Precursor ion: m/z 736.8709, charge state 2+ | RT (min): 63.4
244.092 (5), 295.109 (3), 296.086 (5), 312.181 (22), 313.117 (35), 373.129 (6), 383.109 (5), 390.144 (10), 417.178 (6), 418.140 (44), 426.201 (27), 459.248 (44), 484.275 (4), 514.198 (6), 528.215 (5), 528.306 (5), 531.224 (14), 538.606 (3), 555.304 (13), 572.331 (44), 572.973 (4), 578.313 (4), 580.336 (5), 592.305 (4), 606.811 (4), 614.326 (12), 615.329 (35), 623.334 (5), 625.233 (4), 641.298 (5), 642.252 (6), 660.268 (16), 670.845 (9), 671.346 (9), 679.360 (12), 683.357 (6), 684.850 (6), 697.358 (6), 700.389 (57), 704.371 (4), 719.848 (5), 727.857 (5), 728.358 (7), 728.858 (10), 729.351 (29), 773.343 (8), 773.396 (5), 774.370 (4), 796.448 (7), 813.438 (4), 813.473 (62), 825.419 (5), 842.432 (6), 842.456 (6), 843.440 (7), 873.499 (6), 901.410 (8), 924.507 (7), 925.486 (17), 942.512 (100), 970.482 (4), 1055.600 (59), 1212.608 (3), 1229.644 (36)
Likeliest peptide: DQC[+71.0371]LELQLFHR (0.99)
Formula: C64H101N19O19S
Mass error: +2.1 ppm
Explained intensity: 76%
Cleavages seen: 9 of 10
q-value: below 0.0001
Species: Homo sapiens
Neutral mass: 1471.727 Da
Cleavage: one end was not made by the enzyme
Assignments: 244.092 = b2; 312.181 = y2; 390.144 = a3; 417.178 = internal-C[+71.0371]LE; 418.140 = b3; 459.248 = y3; 484.275 = internal-LELQ; 514.198 = b4-NH3; 528.306 = y8^2; 531.224 = b4; 555.304 = y4-NH3; 572.331 = y4; 606.811 = y9-NH3^2; 615.329 = y9^2; 641.298 = b10-NH3^2; 642.252 = b5-H2O; 660.268 = b5; 670.845 = y10-NH3^2; 671.346 = y10-NH3^2+i; 679.360 = y10^2; 683.357 = y5-NH3; 700.389 = y5; 727.857 = prec-H2O^2; 728.358 = prec-NH3^2; 728.858 = prec-NH3^2+i; 773.343 = b6; 796.448 = y6-NH3; 813.473 = y6; 901.410 = b7; 924.507 = y7-H2O; 925.486 = y7-NH3; 942.512 = y7; 1055.600 = y8; 1212.608 = y9-NH3; 1229.644 = y9

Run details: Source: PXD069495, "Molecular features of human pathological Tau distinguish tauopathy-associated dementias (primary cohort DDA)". Sample organism: Homo sapiens. Sample conditions: material: cerebral cortex; clinical group: chronic traumatic encephalopathy; extract: sarkosyl-insoluble fraction. Proteins were cut into peptides with trypsin. Data acquired on timsTOF Pro.